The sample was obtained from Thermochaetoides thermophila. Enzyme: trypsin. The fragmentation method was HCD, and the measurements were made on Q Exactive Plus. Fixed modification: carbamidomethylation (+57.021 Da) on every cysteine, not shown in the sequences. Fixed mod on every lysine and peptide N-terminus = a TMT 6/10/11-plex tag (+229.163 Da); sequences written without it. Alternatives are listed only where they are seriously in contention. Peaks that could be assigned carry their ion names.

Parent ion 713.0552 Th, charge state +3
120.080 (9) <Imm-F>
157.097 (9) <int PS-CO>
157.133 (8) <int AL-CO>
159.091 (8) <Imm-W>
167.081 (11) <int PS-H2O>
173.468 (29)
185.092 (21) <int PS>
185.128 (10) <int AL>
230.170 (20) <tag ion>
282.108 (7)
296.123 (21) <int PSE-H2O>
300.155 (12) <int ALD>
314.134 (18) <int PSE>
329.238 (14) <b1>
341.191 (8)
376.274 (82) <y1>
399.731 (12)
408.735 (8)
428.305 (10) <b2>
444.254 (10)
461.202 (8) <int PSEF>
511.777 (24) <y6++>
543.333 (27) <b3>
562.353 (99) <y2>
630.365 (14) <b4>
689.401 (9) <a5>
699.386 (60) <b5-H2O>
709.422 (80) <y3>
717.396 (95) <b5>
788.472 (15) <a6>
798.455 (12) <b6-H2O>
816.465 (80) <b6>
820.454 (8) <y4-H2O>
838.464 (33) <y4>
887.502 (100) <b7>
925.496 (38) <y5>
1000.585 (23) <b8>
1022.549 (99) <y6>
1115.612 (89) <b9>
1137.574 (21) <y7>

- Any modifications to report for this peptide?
  Nope.

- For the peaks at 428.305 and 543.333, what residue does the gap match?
  The gap equals 115.028 and corresponds to aspartate (D), which has a residue mass of 115.027.

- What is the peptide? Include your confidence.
  VVDSSVALDPSEFWK - secure, 99%

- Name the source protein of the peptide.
  Cholesterol oxidase (CTHT_0027980, G0S7F7, Chaetomium thermophilum), residues 863 to 877.

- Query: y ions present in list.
  y1, y2, y3, y4, y5, y6 and y7.

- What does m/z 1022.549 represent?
  Ion: y6. m/z: 1022.549. Corresponds to the last 6 residues (PSEFWK), charge 1+.